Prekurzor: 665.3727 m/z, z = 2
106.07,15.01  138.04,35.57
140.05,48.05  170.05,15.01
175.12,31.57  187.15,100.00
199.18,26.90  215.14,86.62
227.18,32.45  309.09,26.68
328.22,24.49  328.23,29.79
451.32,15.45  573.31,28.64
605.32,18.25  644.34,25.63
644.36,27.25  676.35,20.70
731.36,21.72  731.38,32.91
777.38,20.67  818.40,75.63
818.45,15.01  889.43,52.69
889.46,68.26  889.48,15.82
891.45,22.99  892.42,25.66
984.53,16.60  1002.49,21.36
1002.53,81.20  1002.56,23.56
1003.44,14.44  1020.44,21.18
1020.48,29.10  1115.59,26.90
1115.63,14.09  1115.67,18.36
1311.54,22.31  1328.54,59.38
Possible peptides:
1) TIILASSAGQVNR [very strong]
Mods: none
Formula: C56H100N18O19
Intensity explained: 45%
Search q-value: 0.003
Protein: L-ascorbate oxidase (Ahy_A08g037718, A0A445BRK8)
Protein positions: 380-392
Organism: Arachis hypogaea
Order taken from the database: T1-I2, G9-N12
Peak annotations: {"175.12": "y1", "187.15": "a2", "215.14": "b2", "328.23": "b3", "573.31": "y5", "644.34": "y6", "731.38": "y7", "818.40": "y8", "889.46": "y9", "984.53": "y10-H2O", "1002.53": "y10", "1115.63": "y11"}

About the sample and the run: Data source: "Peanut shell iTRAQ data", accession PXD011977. Origin (species): Arachis hypogaea. Sample conditions: run type: fraction series; material: shell; extract: high-pH reversed-phase peptide fraction; itraq channels: mixed treatment conditions. The protein sample was treated with trypsin for digestion. The mass spectrometer was TripleTOF 5600.